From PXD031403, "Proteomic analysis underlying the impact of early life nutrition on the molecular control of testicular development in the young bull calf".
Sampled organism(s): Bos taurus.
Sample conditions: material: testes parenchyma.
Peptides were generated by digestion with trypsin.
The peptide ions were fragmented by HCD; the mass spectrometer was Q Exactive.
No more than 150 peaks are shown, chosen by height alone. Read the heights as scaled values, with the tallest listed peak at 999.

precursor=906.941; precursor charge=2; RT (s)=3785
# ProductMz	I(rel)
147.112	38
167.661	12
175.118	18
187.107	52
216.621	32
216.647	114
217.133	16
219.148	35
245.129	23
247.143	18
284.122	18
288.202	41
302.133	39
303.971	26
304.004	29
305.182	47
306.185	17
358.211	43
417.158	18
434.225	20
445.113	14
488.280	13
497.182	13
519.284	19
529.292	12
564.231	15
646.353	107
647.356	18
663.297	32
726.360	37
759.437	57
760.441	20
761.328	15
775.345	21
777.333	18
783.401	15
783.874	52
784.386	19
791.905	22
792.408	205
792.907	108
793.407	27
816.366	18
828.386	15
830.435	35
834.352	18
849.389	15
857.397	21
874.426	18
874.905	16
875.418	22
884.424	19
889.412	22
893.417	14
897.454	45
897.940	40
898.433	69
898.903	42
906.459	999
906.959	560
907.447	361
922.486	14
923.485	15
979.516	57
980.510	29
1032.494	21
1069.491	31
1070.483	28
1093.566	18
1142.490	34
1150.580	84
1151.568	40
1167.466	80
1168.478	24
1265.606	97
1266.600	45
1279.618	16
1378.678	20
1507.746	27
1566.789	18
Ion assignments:
m/z 175.118: y(1)
m/z 288.202: y(2)
m/z 488.280: y(4)
m/z 646.353: y(6)
m/z 759.437: y(7)
m/z 922.486: y(8)
m/z 979.516: y(9)
m/z 1093.566: y(10)
m/z 1150.580: y(11)
m/z 1265.606: y(12)
m/z 726.360: y(13)(2+)
m/z 783.874: y(14)(2+)
m/z 857.397: y(15)(2+)
m/z 247.143: b(2)
m/z 663.297: b(5)
m/z 834.352: b(7)
m/z 775.345: y(14)-NH3(2+)
m/z 816.366: b(7)-H2O
m/z 219.148: a(2)
m/z 897.940: prec-H2O(2+)
m/z 898.433: prec-NH3(2+)
m/z 417.158: internal DK(+58.01)D
m/z 564.231: internal FDK(+58.01)D
m/z 647.356: y(6) isotope
m/z 760.441: y(7) isotope
m/z 923.485: y(8) isotope
m/z 1266.600: y(12) isotope
Possible sequences:
- VFDK(+58.01)DGNGYISAAELR | 75%
Precursor neutral mass: 1811.867 Da